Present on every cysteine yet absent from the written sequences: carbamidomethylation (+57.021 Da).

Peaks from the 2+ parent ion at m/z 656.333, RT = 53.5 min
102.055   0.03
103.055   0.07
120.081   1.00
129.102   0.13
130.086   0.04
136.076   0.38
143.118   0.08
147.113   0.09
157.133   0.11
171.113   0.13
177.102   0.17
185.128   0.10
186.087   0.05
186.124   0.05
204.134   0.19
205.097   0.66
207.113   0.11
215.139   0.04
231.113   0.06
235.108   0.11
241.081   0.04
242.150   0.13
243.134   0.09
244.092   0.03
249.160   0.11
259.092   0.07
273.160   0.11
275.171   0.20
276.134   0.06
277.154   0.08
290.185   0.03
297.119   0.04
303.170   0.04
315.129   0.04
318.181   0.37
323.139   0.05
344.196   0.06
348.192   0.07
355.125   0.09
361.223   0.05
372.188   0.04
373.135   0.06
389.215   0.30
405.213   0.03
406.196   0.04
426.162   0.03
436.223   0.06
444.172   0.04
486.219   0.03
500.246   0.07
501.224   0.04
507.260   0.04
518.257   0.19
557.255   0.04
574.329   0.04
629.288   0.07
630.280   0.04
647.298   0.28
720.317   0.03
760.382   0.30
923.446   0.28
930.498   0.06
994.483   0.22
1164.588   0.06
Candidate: FGLAYLEENAGK, probability 99%
Mods: none; Chemical formula: C60H90N14O19; Calculated monoisotopic mass: 1310.6507 Da; Share of listed intensity explained: 90%; Backbone bonds with an ion: 11 of 11; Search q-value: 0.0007; Protein match: Phosphate-binding protein (Synpcc7942_2444, Q31KE5); Protein positions: 220-231; Termini: one end was not made by the enzyme
Identified fragments:
- F immonium, 120.081
- b2, 205.097
- Y immonium, 136.076
- b3, 318.181
- y7, 760.382
- b4, 389.215
- y6, 647.298
- b8, 923.446
- y9, 994.483
- y3, 275.171
- y2, 204.134
- y5, 518.257
- a2, 177.102
- int(GLA), 242.150
- int(GL), 171.113
- y1-H2O, 129.102
- int(AY), 235.108
- int(AY-CO), 207.113
- int(YL-CO), 249.160
- int(LA-CO), 157.133
- int(LA), 185.128
- int(LE), 243.134
- int(EEN-H2O), 355.125
- y1, 147.113
- int(GL-CO), 143.118
- int(YL), 277.154
- int(LAY), 348.192
- y5-H2O, 500.246
- int(EE), 259.092
- y6-H2O, 629.288
- int(EEN), 373.135
- y11, 1164.588
- y2-H2O, 186.124
- a4, 361.223
- int(NA), 186.087
- int(YLE), 406.196
- int(ENA-H2O), 297.119
- y1-NH3, 130.086
- y5-NH3, 501.224
- int(EE-H2O), 241.081
- y4-NH3, 372.188
- int(LE-CO), 215.139
- int(ENA), 315.129
- int(EENA), 444.172
- a3, 290.185
- E immonium, 102.055
- int(EN), 244.092
- int(GLAY), 405.213
- int(LEEN), 486.219

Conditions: The biological source of the sample is Synechococcus elongatus PCC 7942 = FACHB-805. Isolated thylakoid membranes digested in-solution with trypsin (Rapigest, ammonium bicarbonate), C18 StageTip desalting; nanoLC-MS/MS on a Q Exactive in data-dependent top-10 mode; label-free quantification in Progenesis QI. Sample details: strain: PCC 7942; material: isolated thylakoid membranes; genotype: wild type; medium: BG11; treatment: growth light (40 µmol photons m-2 s-1); time: 14 days. Cleavage enzyme: trypsin. Data acquired on Q Exactive.